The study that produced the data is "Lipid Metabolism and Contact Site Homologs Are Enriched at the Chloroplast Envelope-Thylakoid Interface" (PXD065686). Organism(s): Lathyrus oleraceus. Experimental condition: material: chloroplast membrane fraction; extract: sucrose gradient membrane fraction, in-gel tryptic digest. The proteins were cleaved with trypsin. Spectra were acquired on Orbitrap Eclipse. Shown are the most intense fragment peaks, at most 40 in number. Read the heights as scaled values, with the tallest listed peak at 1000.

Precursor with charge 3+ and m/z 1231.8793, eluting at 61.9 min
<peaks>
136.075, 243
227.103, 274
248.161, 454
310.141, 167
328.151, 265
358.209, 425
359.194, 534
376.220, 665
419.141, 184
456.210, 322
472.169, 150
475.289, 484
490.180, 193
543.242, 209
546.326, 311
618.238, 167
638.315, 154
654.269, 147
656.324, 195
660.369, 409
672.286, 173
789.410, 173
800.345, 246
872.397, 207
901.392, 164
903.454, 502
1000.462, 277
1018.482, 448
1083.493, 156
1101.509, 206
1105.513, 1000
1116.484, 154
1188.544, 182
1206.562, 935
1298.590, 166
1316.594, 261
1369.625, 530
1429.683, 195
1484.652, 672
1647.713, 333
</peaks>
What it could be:
1. LSPETQSEQTSQISDDTAQYDYTSDNENAVQTK | confident
Modifications: none; Elemental formula: C151H233N41O67; Calculated monoisotopic mass: 3692.6085 Da; Backbone bonds with an ion: 20 of 32; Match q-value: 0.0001; Protein: K(+) efflux antiporter 2 (KIW84_033671, A0A9D4XWH9); Species: Pisum sativum; Order taken from the database: L1-Q6, S7-E8, S14-Q19, T32-K33
Peaks accounted for:
imm Y: 136.075
internal PE: 227.103
y2: 248.161
internal PET-18: 310.141
internal PET: 328.151
y3-18: 358.209
y3-17: 359.194
y3: 376.220
internal SDDT: 419.141
internal PETQ: 456.210
y4: 475.289
internal PETQS: 543.242
y5: 546.326
b6-18: 638.315
b6: 656.324
y6: 660.369
internal PETQSE: 672.286
y7: 789.410
b8: 872.397
y8: 903.454
b9: 1000.462
y9: 1018.482
b10-18: 1083.493
b10: 1101.509
y10: 1105.513
b11: 1188.544
y11: 1206.562
b12-18: 1298.590
b12: 1316.594
y12: 1369.625
b13: 1429.683
y13: 1484.652
y14: 1647.713